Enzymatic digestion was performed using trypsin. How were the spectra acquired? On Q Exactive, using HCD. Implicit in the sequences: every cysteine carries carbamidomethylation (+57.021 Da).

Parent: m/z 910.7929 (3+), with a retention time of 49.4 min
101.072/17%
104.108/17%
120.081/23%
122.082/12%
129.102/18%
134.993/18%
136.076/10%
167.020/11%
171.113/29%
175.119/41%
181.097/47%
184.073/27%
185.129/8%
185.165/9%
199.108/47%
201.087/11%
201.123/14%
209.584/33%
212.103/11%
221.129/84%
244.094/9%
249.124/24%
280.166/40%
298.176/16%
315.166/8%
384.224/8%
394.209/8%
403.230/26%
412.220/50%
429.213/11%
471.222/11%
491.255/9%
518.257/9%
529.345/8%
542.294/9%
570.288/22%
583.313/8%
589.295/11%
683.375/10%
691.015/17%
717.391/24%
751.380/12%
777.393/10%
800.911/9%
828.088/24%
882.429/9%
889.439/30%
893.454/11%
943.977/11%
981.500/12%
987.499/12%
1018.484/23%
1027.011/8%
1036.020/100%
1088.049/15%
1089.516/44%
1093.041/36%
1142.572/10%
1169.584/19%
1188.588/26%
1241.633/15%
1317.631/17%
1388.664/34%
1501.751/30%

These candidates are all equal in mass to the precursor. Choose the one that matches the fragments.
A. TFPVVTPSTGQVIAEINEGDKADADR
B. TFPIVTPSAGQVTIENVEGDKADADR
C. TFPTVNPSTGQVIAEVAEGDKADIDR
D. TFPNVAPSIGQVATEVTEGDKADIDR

TFPTVNPSTGQVIAEVAEGDKADIDR, choice C. Totals of matched b and y ions: 5 for A, 4 for B, 22 for C and 9 for D.

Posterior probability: 99%
Explained peaks:
| m/z | ion |
|---|---|
| 175.119 | y1 |
| 403.230 | y3 |
| 518.257 | y4 |
| 589.295 | y5 |
| 717.391 | y6 |
| 889.439 | y8 |
| 1018.484 | y9 |
| 1089.516 | y10 |
| 1188.588 | y11 |
| 1317.631 | y12 |
| 1388.664 | y13 |
| 1501.751 | y14 |
| 751.380 | y14++ |
| 800.911 | y15++ |
| 893.454 | y17++ |
| 943.977 | y18++ |
| 987.499 | y19++ |
| 1036.020 | y20++ |
| 1093.041 | y21++ |
| 1142.572 | y22++ |
| 1241.633 | y24++ |
| 828.088 | y24+++ |
| 249.124 | b2 |
| 1027.011 | y20-H2O++ |
| 429.213 | b4-H2O |
| 221.129 | a2 |
| 171.113 | int(VA) |
| 181.097 | int(PT-H2O) |
| 185.129 | int(IA) |
| 199.108 | int(PT) |
| 201.087 | int(AE) |
| 201.123 | int(TV) |
| 212.103 | int(NP) |
| 280.166 | int(PTV-H2O) |
| 298.176 | int(PTV) |
| 315.166 | int(TVN) |
| 412.220 | int(PTVN) |
| 471.222 | int(PSTGQ) |
| 570.288 | int(PSTGQV) |
| 101.072 | Imm-Q |
| 120.081 | Imm-F |